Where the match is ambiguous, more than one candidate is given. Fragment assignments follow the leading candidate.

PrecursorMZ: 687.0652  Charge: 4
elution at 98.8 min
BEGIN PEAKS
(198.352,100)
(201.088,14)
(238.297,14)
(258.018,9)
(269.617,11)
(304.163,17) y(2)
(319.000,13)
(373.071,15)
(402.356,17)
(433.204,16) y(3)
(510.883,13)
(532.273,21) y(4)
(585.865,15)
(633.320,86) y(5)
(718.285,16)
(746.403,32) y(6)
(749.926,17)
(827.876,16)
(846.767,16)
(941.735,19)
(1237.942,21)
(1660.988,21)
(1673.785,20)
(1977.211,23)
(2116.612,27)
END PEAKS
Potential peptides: {"YDEMVDAMKEVVEMAEELTVEER": "60%"}

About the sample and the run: Sampled organism(s): Schistosoma mansoni. Conditions of this sample: material: esophageal fragment; time: adult, 45 days after mouse infection. Digestion of the proteins employed trypsin.